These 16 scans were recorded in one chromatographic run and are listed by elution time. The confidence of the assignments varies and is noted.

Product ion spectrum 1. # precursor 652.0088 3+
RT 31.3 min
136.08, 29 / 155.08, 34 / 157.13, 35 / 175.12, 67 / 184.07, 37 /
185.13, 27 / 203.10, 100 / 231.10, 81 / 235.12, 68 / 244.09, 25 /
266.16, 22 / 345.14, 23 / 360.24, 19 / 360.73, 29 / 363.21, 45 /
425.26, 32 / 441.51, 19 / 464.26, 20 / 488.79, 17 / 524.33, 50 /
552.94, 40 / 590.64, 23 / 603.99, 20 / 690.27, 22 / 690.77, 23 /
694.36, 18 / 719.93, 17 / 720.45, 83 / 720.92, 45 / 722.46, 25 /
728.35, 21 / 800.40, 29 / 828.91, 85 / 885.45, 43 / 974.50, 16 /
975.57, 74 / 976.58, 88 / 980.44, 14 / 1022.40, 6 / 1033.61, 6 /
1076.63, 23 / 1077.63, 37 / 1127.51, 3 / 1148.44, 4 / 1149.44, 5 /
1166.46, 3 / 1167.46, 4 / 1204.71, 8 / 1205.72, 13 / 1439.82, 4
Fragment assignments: 136.08: immonium Y, 157.13: a2, 175.12: y1, 185.13: b2, 552.94: y13(3+), 590.64: y14(3+), 694.36: y10(2+), 800.40: y12(2+), 828.91: y13(2+), 885.45: y14(2+)
Proposed peptide: ALIGPDQKEYHRELER
Estimated probability: 90%
Not ruled out: none in contention
Elemental formula: C85H136N26O27
Intensity explained: 25%
Organism: Mus musculus
Residues whose order the peaks leave open: A1-L2, P5-D6, Q7-E15

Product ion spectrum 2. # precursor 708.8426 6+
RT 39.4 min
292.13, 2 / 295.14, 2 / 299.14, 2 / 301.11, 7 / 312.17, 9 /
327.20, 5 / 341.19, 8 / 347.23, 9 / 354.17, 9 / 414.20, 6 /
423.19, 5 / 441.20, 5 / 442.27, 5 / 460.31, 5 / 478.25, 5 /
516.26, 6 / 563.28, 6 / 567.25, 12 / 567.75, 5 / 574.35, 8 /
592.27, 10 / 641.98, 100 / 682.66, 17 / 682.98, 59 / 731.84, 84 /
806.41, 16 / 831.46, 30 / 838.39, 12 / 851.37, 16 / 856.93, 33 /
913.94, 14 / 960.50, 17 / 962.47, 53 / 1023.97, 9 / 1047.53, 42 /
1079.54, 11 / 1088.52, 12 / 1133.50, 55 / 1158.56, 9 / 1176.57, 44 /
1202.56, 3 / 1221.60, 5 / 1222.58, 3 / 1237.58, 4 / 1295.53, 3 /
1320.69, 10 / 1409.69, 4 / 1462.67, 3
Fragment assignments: 301.11: internal GEN, 327.20: b3, 341.19: y3, 414.20: internal NLGE, 478.25: y4, 567.25: y10(2+), 682.98: y20(3+), 731.84: y14(2+), 838.39: y16(2+), 1023.97: y20(2+), 1133.50: y10, 1158.56: b21(2+), 1176.57: b34(3+), 1462.67: y14
Proposed peptide: VNLGENIEEAHATKEPIQEVNADANVGSGKPGEENEHHGK
Estimated probability: 60%
Not ruled out: none in contention

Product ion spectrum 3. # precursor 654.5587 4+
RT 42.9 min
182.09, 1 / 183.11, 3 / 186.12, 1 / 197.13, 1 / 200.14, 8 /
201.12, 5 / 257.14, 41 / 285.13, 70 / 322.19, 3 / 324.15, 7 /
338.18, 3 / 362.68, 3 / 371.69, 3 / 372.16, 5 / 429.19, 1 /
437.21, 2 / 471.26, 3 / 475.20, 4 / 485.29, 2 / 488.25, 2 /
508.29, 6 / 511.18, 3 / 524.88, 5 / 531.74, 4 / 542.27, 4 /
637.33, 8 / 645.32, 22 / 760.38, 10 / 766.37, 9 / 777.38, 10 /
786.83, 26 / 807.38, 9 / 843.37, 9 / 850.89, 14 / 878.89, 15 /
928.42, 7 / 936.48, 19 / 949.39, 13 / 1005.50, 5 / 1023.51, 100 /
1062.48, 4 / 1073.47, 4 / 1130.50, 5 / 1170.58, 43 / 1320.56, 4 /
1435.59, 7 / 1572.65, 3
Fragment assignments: 524.88: b13(3+), 786.83: b13(2+), 843.37: b14(2+), 878.89: b15(2+), 1435.59: b12, 1572.65: b13
Proposed peptide: QKHCLCSNRDCFHLAEPPYPTR
Estimated probability: 60%
Not ruled out: none in contention

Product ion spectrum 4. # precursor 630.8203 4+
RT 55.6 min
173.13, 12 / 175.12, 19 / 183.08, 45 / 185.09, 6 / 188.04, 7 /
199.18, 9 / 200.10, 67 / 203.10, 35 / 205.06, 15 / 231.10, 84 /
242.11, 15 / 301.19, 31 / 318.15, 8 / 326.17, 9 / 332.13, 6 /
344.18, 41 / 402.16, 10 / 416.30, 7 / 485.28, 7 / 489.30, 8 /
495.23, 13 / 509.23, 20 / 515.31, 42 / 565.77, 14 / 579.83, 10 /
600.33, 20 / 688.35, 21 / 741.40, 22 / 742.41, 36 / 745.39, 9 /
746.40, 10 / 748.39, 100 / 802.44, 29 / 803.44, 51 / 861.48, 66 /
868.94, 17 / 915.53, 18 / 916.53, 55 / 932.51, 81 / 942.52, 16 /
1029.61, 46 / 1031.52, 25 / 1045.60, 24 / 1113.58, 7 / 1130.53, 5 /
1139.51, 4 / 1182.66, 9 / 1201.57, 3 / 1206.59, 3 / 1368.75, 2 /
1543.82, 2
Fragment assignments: 175.12: y1, 183.08: b2-NH3, 200.10: b2, 326.17: internal PDL, 748.39: y8, 861.48: y9, 868.94: y17(2+), 932.51: y10, 1031.52: y20(2+), 1045.60: y11, 1182.66: y12
Proposed peptide: AQASTPDLGHSSWHLALGGGTVTTR
Estimated probability: 90%
Not ruled out: none in contention
Elemental formula: C108H170N34O36
Intensity explained: 38%
Organism: Mus musculus
Residues whose order the peaks leave open: A1-Q2, A3-T5, P6-L8, G9-W13, G18-T24

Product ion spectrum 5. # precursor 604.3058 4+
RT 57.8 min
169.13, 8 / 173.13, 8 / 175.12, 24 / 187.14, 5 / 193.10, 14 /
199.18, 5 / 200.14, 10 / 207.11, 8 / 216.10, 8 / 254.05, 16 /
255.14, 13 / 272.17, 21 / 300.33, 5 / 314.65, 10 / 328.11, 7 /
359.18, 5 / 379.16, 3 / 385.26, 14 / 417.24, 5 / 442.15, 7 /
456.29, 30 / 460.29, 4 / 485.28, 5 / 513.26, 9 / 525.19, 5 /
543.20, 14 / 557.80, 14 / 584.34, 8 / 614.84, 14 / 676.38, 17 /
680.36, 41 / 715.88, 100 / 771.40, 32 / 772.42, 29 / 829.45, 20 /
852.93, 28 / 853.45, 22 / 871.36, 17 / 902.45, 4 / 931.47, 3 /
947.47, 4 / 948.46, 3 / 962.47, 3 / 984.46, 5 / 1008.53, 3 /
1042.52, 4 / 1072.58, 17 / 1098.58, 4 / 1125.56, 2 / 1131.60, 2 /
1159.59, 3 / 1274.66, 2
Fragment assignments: 175.12: y1, 216.10: internal NT, 255.14: y2-NH3, 272.17: y2, 328.11: b3, 359.18: internal AMR, 379.16: b7(2+), 385.26: y3, 442.15: b4, 456.29: y4, 525.19: b5-H2O, 543.20: b5, 614.84: y11(2+), 676.38: y6, 680.36: y12(2+), 715.88: y13(2+), 772.42: y14(2+), 829.45: y15(2+), 984.46: b9, 1072.58: y10
Proposed peptide: SCHNTLTNIAMRPGLEGYALPR
Estimated probability: 99%
Not ruled out: none in contention
Elemental formula: C103H168N32O31S2
Intensity explained: 59%
Organism: Mus musculus
Residues whose order the peaks leave open: S1-H3, L6-T7, P13-E16, G17-Y18

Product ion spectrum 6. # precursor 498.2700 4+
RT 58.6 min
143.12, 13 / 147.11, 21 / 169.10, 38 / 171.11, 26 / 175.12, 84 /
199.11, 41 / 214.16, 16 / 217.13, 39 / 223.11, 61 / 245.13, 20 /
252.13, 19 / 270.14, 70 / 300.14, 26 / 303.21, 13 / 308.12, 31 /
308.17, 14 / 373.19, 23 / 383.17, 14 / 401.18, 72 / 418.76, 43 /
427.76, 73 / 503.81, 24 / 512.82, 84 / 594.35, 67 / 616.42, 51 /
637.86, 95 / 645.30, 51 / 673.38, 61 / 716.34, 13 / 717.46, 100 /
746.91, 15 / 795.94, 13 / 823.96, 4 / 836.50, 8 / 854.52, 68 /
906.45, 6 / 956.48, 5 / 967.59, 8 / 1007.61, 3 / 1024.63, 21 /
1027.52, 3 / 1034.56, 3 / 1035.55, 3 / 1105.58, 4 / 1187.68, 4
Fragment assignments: 169.10: internal PA, 171.11: a2, 175.12: y1, 199.11: b2, 217.13: internal PF-CO, 245.13: internal PF, 252.13: b3-H2O, 270.14: b3, 300.14: internal PAM, 303.21: y2, 308.12: internal SYG, 308.17: internal GLH, 373.19: a4, 383.17: b4-H2O, 401.18: b4, 418.76: y7-H2O(2+), 427.76: y7(2+), 503.81: y9-H2O(2+), 512.82: y9(2+), 594.35: y10(2+), 616.42: y5, 637.86: y11(2+), 645.30: b6, 673.38: y12(2+), 716.34: b7, 717.46: y6, 746.91: y13(2+), 854.52: y7, 1007.61: y9-NH3, 1024.63: y9
Proposed peptide: TPAMPFASYGLHTSLLKR
Estimated probability: 98%
Not ruled out: none in contention
Elemental formula: C91H144N24O24S
Intensity explained: 88%
Organism: Mus musculus
Residues whose order the peaks leave open: T1-P2, G10-L11, S14-L16

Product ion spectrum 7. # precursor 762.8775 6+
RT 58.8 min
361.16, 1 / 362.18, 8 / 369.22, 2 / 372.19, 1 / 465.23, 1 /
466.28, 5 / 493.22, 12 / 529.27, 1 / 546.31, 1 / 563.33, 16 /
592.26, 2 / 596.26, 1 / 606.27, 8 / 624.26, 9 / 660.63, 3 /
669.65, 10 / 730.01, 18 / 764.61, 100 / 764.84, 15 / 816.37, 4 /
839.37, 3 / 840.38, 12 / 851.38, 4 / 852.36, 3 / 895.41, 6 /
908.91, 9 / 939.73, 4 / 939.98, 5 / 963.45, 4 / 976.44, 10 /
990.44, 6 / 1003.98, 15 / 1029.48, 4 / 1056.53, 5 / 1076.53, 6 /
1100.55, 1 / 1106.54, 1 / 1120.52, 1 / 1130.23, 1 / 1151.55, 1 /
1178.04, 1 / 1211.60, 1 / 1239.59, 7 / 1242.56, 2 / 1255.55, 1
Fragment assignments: 361.16: b6(2+), 362.18: b3, 369.22: y3, 465.23: a4, 466.28: y4, 493.22: b4, 563.33: y5, 596.26: a5, 624.26: b5
Proposed peptide: (-17.03)-QHIMMPPPPLQHVPHEHYNQPHEDIRAPPAELSMAPPPPR
Estimated probability: 60%
Not ruled out: none in contention

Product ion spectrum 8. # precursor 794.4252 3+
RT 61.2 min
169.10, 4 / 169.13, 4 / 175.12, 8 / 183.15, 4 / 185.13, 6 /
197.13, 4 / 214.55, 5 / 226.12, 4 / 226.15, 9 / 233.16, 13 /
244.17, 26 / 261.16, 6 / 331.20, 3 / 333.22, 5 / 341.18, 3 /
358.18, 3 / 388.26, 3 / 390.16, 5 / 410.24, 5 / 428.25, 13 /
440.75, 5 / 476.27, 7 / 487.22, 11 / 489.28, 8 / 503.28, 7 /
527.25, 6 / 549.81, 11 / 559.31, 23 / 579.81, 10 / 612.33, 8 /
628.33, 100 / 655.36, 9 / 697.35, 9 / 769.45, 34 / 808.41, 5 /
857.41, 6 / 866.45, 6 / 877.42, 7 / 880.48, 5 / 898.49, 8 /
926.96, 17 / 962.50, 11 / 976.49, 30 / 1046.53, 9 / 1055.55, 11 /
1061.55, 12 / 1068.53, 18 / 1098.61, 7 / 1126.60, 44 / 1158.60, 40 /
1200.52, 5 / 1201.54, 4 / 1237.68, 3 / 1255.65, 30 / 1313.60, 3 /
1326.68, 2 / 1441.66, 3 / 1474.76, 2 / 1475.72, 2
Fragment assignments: 169.10: internal AP, 169.13: internal PV-CO, 197.13: internal PV, 233.16: a2, 261.16: b2, 333.22: y3, 358.18: internal PPY, 487.22: internal PPYE, 527.25: b4, 559.31: y5, 579.81: y10(2+), 612.33: b11(2+), 628.33: y11(2+), 655.36: b5, 697.35: internal PPYEPL, 769.45: y7, 880.48: y8-H2O, 898.49: y8, 1055.55: b9, 1061.55: y9, 1068.53: b19(2+), 1098.61: a10, 1126.60: b10, 1158.60: y10, 1255.65: y11, 1326.68: y12
Proposed peptide: FLEHKGPVFAPPYEPLPESVK
Estimated probability: 99%
Not ruled out: none in contention
Elemental formula: C115H169N25O30
Intensity explained: 64%
Organism: Mus musculus
Residues whose order the peaks leave open: F1-L2, E3-H4, G6-F9, P15-L16, P17-E18, V20-K21

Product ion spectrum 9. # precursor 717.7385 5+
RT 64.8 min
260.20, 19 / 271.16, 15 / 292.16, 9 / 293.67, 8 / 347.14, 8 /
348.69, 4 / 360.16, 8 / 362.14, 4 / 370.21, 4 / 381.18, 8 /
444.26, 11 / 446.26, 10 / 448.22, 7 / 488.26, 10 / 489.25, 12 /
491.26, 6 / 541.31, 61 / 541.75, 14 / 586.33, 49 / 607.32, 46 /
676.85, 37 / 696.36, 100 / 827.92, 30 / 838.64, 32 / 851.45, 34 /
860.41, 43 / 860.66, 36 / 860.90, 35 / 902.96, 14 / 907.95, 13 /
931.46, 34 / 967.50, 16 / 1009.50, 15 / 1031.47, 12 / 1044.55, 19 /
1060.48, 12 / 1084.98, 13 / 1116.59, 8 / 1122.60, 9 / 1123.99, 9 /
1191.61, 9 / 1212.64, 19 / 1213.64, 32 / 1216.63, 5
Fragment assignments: 260.20: y2, 292.16: y5(2+), 446.26: y4, 931.46: y8, 1044.55: y9, 1191.61: y10
Proposed peptide: M(+15.99)GCLLKFSGDLDDQTCREDLHFLFSNHGEIK
Estimated probability: 60%
Not ruled out: none in contention

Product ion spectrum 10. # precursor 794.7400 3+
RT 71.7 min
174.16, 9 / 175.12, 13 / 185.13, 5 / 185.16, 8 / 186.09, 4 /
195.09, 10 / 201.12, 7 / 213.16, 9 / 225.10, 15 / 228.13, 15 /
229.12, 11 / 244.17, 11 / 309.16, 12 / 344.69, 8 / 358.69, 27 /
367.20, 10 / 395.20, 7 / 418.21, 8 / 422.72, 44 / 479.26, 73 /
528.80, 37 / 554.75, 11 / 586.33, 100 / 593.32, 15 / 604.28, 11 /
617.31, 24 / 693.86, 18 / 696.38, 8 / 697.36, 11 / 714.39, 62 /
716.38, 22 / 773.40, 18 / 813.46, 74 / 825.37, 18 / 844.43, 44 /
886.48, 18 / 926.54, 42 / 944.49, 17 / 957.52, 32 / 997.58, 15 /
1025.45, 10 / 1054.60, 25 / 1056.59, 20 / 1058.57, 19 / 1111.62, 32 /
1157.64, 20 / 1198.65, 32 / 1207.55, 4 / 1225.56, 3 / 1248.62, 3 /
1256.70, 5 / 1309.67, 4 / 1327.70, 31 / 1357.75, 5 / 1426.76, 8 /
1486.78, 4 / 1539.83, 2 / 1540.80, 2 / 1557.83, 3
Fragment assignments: 225.10: b2, 244.17: y2, 395.20: b4, 554.75: b11-H2O(2+), 604.28: b12-H2O(2+), 825.37: b8, 886.48: y16(2+), 1025.45: b10, 1058.57: y9, 1157.64: y10, 1207.55: b12-H2O, 1225.56: b12, 1256.70: y11, 1357.75: y12, 1486.78: y13, 1539.83: y14-H2O, 1540.80: y14-NH3, 1557.83: y14
Proposed peptide: HSAVSEDVAETVVEEVVEKTPK
Estimated probability: 90%
Not ruled out: none in contention
Elemental formula: C102H168N26O39
Intensity explained: 15%
Organism: Mus musculus
Residues whose order the peaks leave open: H1-S2, A3-V4, S5-E6, D7-V8, E14-T20, P21-K22

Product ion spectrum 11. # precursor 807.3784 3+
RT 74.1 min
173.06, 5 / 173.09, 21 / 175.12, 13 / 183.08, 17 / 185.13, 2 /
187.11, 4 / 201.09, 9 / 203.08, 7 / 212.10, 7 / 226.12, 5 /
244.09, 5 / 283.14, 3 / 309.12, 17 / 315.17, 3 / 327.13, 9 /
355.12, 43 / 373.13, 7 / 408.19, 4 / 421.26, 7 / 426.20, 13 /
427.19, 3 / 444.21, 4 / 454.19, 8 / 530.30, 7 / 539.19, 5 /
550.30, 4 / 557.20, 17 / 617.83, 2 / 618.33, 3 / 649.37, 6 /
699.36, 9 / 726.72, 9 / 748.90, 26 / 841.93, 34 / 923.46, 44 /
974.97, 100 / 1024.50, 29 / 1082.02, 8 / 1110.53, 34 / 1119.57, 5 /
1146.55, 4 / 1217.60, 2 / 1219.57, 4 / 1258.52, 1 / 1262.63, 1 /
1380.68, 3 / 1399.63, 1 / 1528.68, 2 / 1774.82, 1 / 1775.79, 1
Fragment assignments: 173.06: internal GD, 173.09: a2, 175.12: y1, 183.08: b2-H2O, 201.09: b2, 203.08: internal VC, 244.09: internal AGD, 315.17: internal GTGV, 355.12: b4-H2O, 373.13: b4, 421.26: y3, 454.19: b5-H2O, 550.30: y4, 557.20: b6-H2O, 617.83: y11(2+), 618.33: y11(2+) isotope, 649.37: y5, 699.36: y12(2+), 748.90: y13(2+), 841.93: y15(2+), 923.46: y16(2+), 974.97: y17(2+), 1024.50: y18(2+), 1082.02: y19(2+), 1110.53: y20(2+)
Proposed peptide: EAGDVCYADVYRDGTGVVEFVR
Estimated probability: 99%
Not ruled out: none in contention
Elemental formula: C105H158N28O36S
Intensity explained: 80%
Organism: Mus musculus
Residues whose order the peaks leave open: E1-A2, A8-D9, R12-V17, F20-V21

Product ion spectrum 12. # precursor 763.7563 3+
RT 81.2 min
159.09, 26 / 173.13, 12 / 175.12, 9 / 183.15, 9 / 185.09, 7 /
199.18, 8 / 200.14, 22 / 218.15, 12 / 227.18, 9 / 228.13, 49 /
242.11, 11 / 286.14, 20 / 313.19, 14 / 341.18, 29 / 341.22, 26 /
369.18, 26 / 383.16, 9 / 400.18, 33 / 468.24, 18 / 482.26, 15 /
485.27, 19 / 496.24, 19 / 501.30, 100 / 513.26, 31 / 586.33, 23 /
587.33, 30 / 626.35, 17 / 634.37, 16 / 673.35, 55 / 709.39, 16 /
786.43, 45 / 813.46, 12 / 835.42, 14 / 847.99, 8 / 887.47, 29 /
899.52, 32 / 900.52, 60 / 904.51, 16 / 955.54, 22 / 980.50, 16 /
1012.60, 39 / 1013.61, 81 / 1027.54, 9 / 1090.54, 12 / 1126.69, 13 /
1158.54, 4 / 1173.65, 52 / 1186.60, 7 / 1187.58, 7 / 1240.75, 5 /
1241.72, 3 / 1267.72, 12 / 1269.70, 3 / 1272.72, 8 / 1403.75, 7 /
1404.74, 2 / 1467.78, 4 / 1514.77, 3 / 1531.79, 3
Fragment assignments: 341.18: a4, 369.18: b4, 482.26: b5, 709.39: b7, 904.51: y17(2+), 955.54: y9, 1267.72: y12
Proposed peptide: (-17.03)-QGSLLNLLAEPSKPVGHASIFK
Estimated probability: 90%
Not ruled out: none in contention
Elemental formula: C105H169N27O30
Intensity explained: 11%
Organism: Mus musculus
Residues whose order the peaks leave open: Q1-L4, N6-L7, L8-E10, P11-K13, P14-K22

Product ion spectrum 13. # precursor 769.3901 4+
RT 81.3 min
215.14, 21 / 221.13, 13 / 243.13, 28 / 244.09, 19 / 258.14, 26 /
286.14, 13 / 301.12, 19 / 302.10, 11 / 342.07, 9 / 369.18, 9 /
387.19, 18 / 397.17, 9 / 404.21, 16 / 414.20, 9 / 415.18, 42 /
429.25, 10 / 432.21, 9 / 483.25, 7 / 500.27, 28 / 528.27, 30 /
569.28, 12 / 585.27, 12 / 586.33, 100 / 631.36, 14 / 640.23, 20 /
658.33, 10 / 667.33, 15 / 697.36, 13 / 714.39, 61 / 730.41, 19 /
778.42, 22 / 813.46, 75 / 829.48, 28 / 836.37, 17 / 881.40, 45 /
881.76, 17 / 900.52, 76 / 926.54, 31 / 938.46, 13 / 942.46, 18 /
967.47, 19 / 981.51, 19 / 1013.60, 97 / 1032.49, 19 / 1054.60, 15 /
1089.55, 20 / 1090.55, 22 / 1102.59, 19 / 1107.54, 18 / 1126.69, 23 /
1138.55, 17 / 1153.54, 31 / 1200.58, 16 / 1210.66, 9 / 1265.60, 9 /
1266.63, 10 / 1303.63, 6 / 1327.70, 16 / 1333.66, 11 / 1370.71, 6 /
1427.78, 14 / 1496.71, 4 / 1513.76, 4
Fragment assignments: 631.36: y5, 658.33: y12-H2O(2+), 667.33: y12(2+), 778.42: y6, 938.46: y17(2+), 1089.55: y10-H2O, 1090.55: y10-NH3, 1102.59: b11, 1107.54: y10, 1333.66: y12
Proposed peptide: TGSPLDHLPIAPSNLPMPEGNSAFTQQVR
Estimated probability: 60%
Not ruled out: none in contention
Probably mixed in: SSSGLLEWDSKSDALETLGFLNHYQM(+15.99)K [z=4] - 432.21: b5, 585.27: y4, 836.37: y6, 1153.54: y9, 1266.63: y10, 1496.71: y12

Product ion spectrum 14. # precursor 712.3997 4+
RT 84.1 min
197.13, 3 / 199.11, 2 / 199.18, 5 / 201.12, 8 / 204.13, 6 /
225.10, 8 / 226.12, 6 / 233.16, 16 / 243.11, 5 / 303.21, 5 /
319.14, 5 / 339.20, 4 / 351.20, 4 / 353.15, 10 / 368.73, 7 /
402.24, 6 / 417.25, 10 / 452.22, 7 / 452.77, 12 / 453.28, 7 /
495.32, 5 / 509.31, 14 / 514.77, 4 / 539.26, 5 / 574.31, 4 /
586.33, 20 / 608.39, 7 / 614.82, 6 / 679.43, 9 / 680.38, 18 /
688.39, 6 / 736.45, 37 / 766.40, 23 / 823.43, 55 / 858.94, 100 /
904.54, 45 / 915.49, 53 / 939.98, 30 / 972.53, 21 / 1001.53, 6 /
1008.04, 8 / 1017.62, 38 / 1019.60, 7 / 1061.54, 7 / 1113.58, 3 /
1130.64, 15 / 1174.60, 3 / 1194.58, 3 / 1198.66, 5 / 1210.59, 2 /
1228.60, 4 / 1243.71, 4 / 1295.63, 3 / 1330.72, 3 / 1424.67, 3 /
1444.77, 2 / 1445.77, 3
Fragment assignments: 226.12: internal AGP, 243.11: internal ANG, 339.20: internal PGLA, 368.73: b8(2+), 417.25: b9(2+), 452.77: b10(2+), 509.31: b11(2+), 574.31: y4-NH3, 608.39: b6, 679.43: b7, 680.38: y11(2+), 736.45: b8, 766.40: y13(2+), 823.43: y14(2+), 858.94: y15(2+), 904.54: b10, 915.49: y16(2+), 1001.53: y8-NH3, 1017.62: b11
Proposed peptide: LRPGLAAGPALIANGDELVAAVWPYRR
Estimated probability: 90%
Not ruled out: none in contention
Elemental formula: C130H208N38O34
Intensity explained: 63%
Residues whose order the peaks leave open: L1-A6, G15-D16, E17-R27
Probably mixed in: SHQVSFSYFNGFNSLLNNMELIRK [z=4] - 225.10: b2, 303.21: y2, 353.15: b3, 452.22: b4, 539.26: b5, 1243.71: y10

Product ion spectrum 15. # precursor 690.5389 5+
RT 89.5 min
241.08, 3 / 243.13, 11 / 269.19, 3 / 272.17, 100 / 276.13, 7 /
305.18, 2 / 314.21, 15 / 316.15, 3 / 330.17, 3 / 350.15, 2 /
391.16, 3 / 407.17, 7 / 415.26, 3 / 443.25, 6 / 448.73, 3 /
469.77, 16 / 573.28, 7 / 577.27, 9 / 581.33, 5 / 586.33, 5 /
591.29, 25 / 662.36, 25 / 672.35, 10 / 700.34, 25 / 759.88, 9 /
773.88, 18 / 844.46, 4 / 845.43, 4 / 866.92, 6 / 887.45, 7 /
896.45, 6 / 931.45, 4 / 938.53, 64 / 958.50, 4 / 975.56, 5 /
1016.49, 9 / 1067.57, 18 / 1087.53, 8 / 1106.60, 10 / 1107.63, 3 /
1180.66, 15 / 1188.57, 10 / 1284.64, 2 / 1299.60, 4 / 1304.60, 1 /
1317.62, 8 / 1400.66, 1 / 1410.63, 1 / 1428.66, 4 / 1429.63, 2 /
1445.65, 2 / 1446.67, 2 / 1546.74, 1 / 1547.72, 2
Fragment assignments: 272.17: y2, 316.15: b3, 330.17: internal ESL, 391.16: internal FQD, 448.73: b8(2+), 672.35: b6, 700.34: b12(2+), 773.88: b13(2+), 844.46: y7, 866.92: b14(2+), 896.45: b8, 958.50: y8, 1016.49: y17-H2O(2+), 1284.64: b11, 1446.67: y24(2+), 1546.74: b13
Proposed peptide: LDSLKDSHIFQDFWQETAESLNTLDKDPR
Estimated probability: 90%
Not ruled out: none in contention
Elemental formula: C152H230N40O52
Intensity explained: 37%
Organism: Mus musculus
Residues whose order the peaks leave open: L1-S3, L4-K5, S7-H8, I9-Q11, Q15-L21, T23-D27, P28-R29
Probably mixed in: SLLEPFIYLASK [z=2] - 305.18: y3, 314.21: b3, 443.25: b4, 581.33: y5, 938.53: y8, 1067.57: y9, 1180.66: y10

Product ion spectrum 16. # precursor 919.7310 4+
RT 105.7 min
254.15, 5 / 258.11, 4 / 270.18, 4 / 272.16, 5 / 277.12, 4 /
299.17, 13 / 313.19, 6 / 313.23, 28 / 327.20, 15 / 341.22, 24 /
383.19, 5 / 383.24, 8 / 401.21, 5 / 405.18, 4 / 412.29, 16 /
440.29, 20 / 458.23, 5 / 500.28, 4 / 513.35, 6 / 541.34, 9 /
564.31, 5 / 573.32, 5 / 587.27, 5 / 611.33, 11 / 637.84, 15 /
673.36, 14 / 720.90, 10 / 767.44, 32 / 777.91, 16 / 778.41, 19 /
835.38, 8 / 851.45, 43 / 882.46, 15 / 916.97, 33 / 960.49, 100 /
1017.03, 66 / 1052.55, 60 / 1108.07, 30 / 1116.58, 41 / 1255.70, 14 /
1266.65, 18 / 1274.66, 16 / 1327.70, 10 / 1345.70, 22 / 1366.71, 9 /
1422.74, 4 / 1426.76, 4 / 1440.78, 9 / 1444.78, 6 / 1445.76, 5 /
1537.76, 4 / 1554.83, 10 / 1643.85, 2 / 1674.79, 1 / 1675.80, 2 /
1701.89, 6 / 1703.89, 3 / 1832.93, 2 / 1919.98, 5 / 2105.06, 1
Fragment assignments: 254.15: internal AIS-H2O, 258.11: internal EQ, 270.18: internal GIV, 272.16: internal AIS, 277.12: internal FE, 299.17: internal AVQ, 313.19: internal QAI, 313.23: a4, 341.22: b4, 383.24: y3, 401.21: internal SIEA, 405.18: internal FEQ, 412.29: a5, 440.29: b5, 458.23: internal EQSI, 541.34: b6, 611.33: y5, 720.90: y12(2+), 767.44: y6, 777.91: y13(2+), 778.41: y13(2+) isotope, 851.45: y14(2+), 882.46: y7, 916.97: y15(2+), 960.49: y16(2+), 1017.03: y17(2+), 1052.55: y18(2+), 1108.07: y19-NH3(2+), 1116.58: y19(2+), 1255.70: y10, 1274.66: b12, 1327.70: b13-H2O, 1345.70: b13, 1366.71: y11-NH3, 1426.76: b14-H2O, 1440.78: y12, 1444.78: b14, 1554.83: y13, 1643.85: b16, 1701.89: y14, 1832.93: y15, 1919.98: y16, 2105.06: b20-NH3
Proposed peptide: GIGIVTFEQSIEAVQAISMFNGQLLFDRPMHVK
Estimated probability: 99%
Not ruled out: none in contention
Elemental formula: C166H263N43O47S2
Intensity explained: 86%
Organism: Mus musculus
Residues whose order the peaks leave open: G1-I4, F7-E12, G22-Q23, L24-F26, P29-M30, H31-K33

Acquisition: Sample: Mus musculus. Experimental condition: material: nuclear extract; extract: GFP-trap immunoprecipitate. Cleavage enzyme: trypsin. Which instrument and fragmentation? Q Exactive HF-X and HCD.